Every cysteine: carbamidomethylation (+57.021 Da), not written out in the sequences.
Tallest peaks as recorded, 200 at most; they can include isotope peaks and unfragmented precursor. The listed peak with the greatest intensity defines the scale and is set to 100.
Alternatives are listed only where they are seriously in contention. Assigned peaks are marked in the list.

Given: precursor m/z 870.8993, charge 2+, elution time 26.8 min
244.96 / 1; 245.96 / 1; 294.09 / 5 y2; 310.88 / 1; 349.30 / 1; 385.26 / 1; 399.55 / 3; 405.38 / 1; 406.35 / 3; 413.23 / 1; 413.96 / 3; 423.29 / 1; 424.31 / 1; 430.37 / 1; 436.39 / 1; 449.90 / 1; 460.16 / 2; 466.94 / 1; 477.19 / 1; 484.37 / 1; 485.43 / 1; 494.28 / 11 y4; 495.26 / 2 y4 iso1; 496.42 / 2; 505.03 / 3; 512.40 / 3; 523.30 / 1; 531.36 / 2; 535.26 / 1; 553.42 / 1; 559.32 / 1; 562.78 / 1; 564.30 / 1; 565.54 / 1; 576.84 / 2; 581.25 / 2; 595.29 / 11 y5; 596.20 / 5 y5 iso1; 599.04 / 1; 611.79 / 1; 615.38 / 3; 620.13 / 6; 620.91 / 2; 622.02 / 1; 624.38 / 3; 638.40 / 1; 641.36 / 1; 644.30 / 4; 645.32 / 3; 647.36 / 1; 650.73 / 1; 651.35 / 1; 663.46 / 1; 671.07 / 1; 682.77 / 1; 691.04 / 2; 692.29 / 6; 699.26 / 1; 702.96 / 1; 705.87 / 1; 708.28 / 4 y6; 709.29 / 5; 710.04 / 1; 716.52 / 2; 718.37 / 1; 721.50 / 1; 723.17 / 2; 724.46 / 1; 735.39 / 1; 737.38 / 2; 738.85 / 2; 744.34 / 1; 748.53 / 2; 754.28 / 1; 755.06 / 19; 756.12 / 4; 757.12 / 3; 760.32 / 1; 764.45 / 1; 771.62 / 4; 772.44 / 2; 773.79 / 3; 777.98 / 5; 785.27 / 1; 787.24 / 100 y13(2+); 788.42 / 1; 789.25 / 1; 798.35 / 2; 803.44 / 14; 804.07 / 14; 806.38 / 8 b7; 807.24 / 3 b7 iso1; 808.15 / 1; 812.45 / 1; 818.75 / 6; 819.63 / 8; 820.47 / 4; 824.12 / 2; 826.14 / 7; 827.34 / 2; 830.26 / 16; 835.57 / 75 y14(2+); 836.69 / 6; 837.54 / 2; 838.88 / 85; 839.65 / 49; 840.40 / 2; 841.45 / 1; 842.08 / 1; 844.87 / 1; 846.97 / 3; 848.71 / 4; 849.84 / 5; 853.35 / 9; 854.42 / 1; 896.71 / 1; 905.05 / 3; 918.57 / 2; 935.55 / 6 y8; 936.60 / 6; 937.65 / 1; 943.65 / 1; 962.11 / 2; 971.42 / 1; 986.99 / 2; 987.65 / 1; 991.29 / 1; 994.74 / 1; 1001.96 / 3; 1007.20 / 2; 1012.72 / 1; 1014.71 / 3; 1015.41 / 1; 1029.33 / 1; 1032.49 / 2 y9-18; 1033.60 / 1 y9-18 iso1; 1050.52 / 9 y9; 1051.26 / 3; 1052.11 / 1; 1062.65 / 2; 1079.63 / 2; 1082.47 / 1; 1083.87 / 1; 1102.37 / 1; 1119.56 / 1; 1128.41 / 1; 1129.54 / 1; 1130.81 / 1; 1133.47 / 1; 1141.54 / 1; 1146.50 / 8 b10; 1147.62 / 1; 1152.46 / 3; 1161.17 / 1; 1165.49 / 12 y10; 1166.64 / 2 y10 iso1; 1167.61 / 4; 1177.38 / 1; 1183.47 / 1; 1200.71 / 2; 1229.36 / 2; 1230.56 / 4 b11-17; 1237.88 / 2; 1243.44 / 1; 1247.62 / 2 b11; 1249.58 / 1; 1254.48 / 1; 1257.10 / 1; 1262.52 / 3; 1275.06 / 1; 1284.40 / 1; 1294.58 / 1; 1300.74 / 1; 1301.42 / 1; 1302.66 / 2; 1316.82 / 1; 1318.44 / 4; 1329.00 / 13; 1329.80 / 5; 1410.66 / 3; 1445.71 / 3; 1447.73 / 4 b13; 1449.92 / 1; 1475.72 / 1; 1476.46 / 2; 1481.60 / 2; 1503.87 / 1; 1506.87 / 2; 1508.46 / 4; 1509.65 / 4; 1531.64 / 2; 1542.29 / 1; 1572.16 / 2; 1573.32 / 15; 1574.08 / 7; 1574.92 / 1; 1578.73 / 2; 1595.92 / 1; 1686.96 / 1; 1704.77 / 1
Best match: APPM[+15.9949]YDDVQLTAEM[+15.9949]K (prob. 0.99)
Error: +5.4 ppm
Share of listed intensity explained: 34%
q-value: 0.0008
Organism: Trypanosoma brucei
Neutral mass: 1739.784 Da

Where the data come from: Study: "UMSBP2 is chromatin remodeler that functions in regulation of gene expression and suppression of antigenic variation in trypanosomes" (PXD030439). Sample organism: Trypanosoma brucei. The study examines whether the Trypanosoma brucei zinc-finger protein UMSBP2 acts as a chromatin remodeler. Proteins binding UMSBP2 were captured from cell lysate on an affinity column carrying UMSBP2, eluted with high salt, separated by SDS-PAGE, and gel bands were identified by LC-MS/MS. Experimental condition: material: cell lysate; treatment: affinity pull-down with TbUMSBP2 bait; extract: high-salt eluate, SDS-PAGE gel band, tryptic digest. Cleavage enzyme: trypsin. Spectra from LTQ Orbitrap, fragmentation method CID. Expect fragment mass errors of up to 0.5 m/z.